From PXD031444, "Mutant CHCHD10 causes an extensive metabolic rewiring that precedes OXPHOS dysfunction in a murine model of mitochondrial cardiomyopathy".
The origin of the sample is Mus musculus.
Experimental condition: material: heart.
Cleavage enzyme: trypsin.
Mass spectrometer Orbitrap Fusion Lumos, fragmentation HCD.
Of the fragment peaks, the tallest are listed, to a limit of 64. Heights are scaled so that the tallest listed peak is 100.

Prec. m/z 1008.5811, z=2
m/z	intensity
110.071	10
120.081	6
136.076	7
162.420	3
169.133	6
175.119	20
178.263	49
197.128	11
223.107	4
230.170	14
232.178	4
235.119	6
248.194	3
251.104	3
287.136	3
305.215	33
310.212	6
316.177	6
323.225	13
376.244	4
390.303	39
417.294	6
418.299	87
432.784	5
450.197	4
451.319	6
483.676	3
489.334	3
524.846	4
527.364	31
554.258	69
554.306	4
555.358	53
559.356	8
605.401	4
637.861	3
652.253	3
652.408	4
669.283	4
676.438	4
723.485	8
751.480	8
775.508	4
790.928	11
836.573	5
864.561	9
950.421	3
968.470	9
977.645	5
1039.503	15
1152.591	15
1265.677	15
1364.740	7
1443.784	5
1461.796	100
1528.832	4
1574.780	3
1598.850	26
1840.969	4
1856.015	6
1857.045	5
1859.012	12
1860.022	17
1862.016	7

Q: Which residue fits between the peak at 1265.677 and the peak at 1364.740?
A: The gap comes to 99.063. The residue that fits is valine (V), residue mass 99.068.

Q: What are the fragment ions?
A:
110.071,imm H
136.076,imm Y
169.133,int(PV-28)
175.119,y1
197.128,int(PV)
223.107,int(SY-28)
235.119,int(HP)
251.104,int(SY)
287.136,y2-17
305.215,tag ion
310.212,int(PVI)
390.303,a1
418.299,b1
450.197,y3-17
524.846,b7^2
527.364,a2
554.258,y4
555.358,b2
559.356,b8-18^2
652.253,y5-17
652.408,b3
669.283,y5
723.485,a4
751.480,b4
790.928,y14-18^2
836.573,a5
864.561,b5
968.470,y8
977.645,b6
1039.503,y9
1152.591,y10
1265.677,y11
1364.740,y12
1443.784,y13-18
1461.796,y13
1598.850,y14

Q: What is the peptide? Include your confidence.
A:
1. [TMTpro]-LHPVILASIVDSYER	almost certain

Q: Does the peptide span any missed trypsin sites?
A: None were missed.

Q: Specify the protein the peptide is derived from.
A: Eukaryotic translation initiation factor 3 subunit F (Eif3f, Q9DCH4), residues 98 to 112.

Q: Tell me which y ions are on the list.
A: y1, y4, y5, y8, y9, y10, y11, y12, y13 and y14.

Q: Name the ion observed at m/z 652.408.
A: The m/z 652.408 peak is b3, meaning the first 3 residues (LHP), charge 1+.